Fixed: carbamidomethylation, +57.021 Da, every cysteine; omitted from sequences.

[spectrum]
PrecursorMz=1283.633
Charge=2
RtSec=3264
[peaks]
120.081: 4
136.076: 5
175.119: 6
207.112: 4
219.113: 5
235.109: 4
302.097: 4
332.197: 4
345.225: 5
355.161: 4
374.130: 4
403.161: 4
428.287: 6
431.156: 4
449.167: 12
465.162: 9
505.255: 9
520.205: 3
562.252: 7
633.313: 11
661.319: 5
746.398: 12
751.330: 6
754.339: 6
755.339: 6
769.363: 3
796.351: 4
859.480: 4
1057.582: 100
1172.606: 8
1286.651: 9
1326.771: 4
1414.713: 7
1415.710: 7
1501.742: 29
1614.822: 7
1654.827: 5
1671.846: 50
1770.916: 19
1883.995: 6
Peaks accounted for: 175.119 [y1 +R] | 345.225 [y3 +GI] | 505.255 [y4 +C] | 633.313 [y5 +Q] | 746.398 [y6 +L] | 859.480 [y7 +L] | 1057.582 [y9 +PT] | 1172.606 [y10 +D] | 1286.651 [y11 +N] | 1414.713 [y12 +Q] | 1501.742 [y13 +S] | 1614.822 [y14 +L] | 1671.846 [y15 +G] | 1770.916 [y16 +V] | 1883.995 [y17 +L] | 235.109 [b2 +YA] | 465.162 [b4 +N[Deamidated]D] | 796.351 [b7 +FAL] | 1654.827 [y15-NH3] | 207.112 [a2] | 219.113 [int(FA)] | 302.097 [int(AN[Deamidated]D)] | 332.197 [int(FAL)] | 449.167 [int(AN[Deamidated]DF)] | 120.081 [immonium F] | 136.076 [immonium Y] | 1415.710 [y12 13C]
Likeliest peptide: YAN[Deamidated]DFALVGLSQNDPTLLQCGIR [0.95]
Modified residues: deamidation on N3 | Chemical formula: C112H176N30O37S | Intensity explained: 85% | Bond coverage: 17 of 22 | Observed mass: 2565.251 Da | Order not shown by the fragments: Y1-A2, N3-D4, F5-A6, P15-T16, G21-I22

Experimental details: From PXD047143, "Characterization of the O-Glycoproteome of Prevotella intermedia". Origin (species): Prevotella intermedia ATCC 25611 = DSM 20706. Recorded for this sample: strain: ATCC 25611. Proteolysis: trypsin. Tandem mass spectra were obtained on Orbitrap Fusion Lumos.